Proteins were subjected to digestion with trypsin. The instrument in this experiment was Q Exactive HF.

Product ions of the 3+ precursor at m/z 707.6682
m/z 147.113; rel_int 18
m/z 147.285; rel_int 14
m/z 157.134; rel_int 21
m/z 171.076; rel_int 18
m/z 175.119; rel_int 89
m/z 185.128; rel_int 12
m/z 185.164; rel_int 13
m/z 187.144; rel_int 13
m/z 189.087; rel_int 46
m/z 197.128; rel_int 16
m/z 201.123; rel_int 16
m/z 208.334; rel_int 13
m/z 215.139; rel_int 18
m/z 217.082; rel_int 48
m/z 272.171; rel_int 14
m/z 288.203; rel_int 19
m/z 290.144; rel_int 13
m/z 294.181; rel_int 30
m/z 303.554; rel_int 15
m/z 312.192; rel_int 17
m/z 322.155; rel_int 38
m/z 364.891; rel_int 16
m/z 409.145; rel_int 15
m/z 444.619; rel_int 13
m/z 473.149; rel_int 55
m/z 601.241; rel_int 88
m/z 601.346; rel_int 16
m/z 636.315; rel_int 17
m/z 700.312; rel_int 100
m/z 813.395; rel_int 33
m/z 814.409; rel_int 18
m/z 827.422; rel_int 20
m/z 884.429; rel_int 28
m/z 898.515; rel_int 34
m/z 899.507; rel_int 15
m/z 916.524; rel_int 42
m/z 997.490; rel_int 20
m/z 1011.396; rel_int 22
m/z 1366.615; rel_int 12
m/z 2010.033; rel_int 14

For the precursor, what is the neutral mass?
2119.983 Da, obtained as 3 × (m/z − 1.00728).

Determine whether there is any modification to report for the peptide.
Yes, the peptide carries trioxidation on C17 and oxidation on M18.

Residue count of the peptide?
The peptide has 19 residues.

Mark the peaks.
175.119 [y1 +R]; 322.155 [y2 +M(+15.99)]; 473.149 [y3 +C(+47.98)]; 601.241 [y4 +K]; 700.312 [y5 +V]; 813.395 [y6 +I]; 884.429 [y7 +A]; 217.082 [b2 +SE]; 1011.396 [b10]; 636.315 [y5-CH4SO]; 189.087 [a2]; 157.134 [int(AL-CO)]; 185.128 [int(AL)]

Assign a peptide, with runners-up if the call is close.
  SETSGSFEDALLAIVKC(+47.98)M(+15.99)R (prob. 0.85)